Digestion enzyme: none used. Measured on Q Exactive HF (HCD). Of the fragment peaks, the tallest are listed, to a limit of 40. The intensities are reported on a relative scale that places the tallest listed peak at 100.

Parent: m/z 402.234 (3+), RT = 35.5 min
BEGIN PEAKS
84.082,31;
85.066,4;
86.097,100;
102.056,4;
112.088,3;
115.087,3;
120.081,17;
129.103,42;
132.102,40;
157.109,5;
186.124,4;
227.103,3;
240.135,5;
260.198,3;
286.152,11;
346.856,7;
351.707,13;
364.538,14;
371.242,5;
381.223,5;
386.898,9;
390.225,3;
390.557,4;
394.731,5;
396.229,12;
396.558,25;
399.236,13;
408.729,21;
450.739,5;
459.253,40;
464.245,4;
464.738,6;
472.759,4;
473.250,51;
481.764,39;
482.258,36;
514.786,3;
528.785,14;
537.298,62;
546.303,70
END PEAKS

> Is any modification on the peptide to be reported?
The answer is no.

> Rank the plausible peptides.
REIFRNEKL, firm

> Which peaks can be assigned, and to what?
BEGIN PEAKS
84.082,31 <immonium K-NH3>;
85.066,4 <?>;
86.097,100 <immonium L/I>;
102.056,4 <immonium E>;
112.088,3 <immonium R-NH3>;
115.087,3 <?>;
120.081,17 <immonium F>;
129.103,42 <?>;
132.102,40 <y1+>;
157.109,5 <?>;
186.124,4 <?>;
227.103,3 <?>;
240.135,5 <?>;
260.198,3 <y2+>;
286.152,11 <b2+>;
346.856,7 <?>;
351.707,13 <b5++>;
364.538,14 <?>;
371.242,5 <a3+>;
381.223,5 <b3-H2O+>;
386.898,9 <?>;
390.225,3 <?>;
390.557,4 <?>;
394.731,5 <?>;
396.229,12 <p-H2O+++>;
396.558,25 <p-NH3+++>;
399.236,13 <b3+>;
408.729,21 <b6++>;
450.739,5 <?>;
459.253,40 <?>;
464.245,4 <b7-H2O++>;
464.738,6 <b7-NH3++>;
472.759,4 <?>;
473.250,51 <b7++>;
481.764,39 <?>;
482.258,36 <?>;
514.786,3 <?>;
528.785,14 <b8-NH3++>;
537.298,62 <b8++>;
546.303,70 <b4+>
END PEAKS

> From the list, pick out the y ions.
y1 and y2.

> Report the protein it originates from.
DNA-directed RNA polymerases I and III subunit RPAC1 (POLR1C, O15160), residues 285 to 293.